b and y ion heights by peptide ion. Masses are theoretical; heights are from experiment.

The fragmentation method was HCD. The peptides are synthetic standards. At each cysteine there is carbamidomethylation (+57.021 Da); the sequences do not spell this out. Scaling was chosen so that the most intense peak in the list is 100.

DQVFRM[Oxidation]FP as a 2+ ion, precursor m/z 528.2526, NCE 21
[116.071, 75] y1
[244.093, 100] b2
[263.139, 14] y2
[343.161, 39] b3
[397.187, 20] b6²⁺
[406.710, 9] y6²⁺
[410.174, 3] y3
[470.721, 28] b7²⁺
[490.230, 4] b4
[566.276, 16] y4
[646.331, 6] b5
[713.344, 74] y5
[793.366, 22] b6
[812.412, 86] y6
[940.435, 94] b7

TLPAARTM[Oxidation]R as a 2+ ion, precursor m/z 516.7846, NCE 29
[175.119, 20] y1
[215.139, 23] b2
[409.719, 100] y7²⁺
[466.261, 4] y8²⁺
[818.430, 26] y7
[858.450, 9] b8

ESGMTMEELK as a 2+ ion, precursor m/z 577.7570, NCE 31
[147.113, 19] y1
[217.082, 8] b2
[260.197, 27] y2
[274.103, 10] b3
[389.239, 11] y3
[518.282, 31] y4
[649.323, 46] y5
[750.370, 100] y6
[881.411, 10] y7
[938.432, 26] y8
[1025.464, 11] y9

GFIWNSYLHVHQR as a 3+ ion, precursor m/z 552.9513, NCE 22
[205.097, 12] b2
[303.178, 1] y2
[318.181, 10] b3
[395.228, 1] y6²⁺
[440.236, 1] y3
[476.759, 2] y7²⁺
[504.261, 2] b4
[520.275, 8] y8²⁺
[539.305, 1] y4
[577.297, 33] y9²⁺
[670.336, 100] y10²⁺
[676.364, 1] y5
[726.878, 42] y11²⁺
[952.511, 1] y7

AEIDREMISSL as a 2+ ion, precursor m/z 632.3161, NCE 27
[132.102, 21] y1
[201.087, 19] b2
[219.134, 56] y2
[306.166, 27] y3
[314.171, 2] b3
[357.674, 1] b6²⁺
[419.250, 4] y4
[423.195, 7] b7²⁺
[479.737, 6] b8²⁺
[523.253, 7] b9²⁺
[532.276, 1] y9²⁺
[550.291, 1] y5
[566.769, 3] b10²⁺
[585.299, 3] b5
[714.342, 9] b6
[835.434, 2] y7
[845.382, 54] b7
[950.461, 11] y8
[958.466, 100] b8
[1045.498, 52] b9
[1063.545, 19] y9
[1132.530, 18] b10
[1192.588, 1] y10

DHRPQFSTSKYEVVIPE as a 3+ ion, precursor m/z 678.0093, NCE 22
[148.060, 2] y1
[245.113, 98] y2
[253.093, 1] b2
[358.197, 4] y3
[391.191, 1] b6²⁺
[409.194, 2] b3
[634.306, 1] b5
[674.326, 1] b11²⁺
[738.847, 1] b12²⁺
[781.374, 1] b6
[788.381, 5] b13²⁺
[837.915, 24] b14²⁺
[868.406, 1] b7
[894.457, 100] b15²⁺
[969.454, 1] b8
[1056.486, 1] b9
[1184.581, 1] b10

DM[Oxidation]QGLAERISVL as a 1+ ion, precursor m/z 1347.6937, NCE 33
[448.150, 12] b4
[561.234, 13] b5
[587.388, 100] y5
[632.271, 8] b6
[716.430, 14] y6
[761.313, 9] b7
[787.467, 10] y7
[900.551, 10] y8
[917.415, 15] b8
[957.573, 25] y9
[1085.631, 29] y10
[1117.531, 10] b10
[1216.599, 9] b11
[1232.667, 95] y11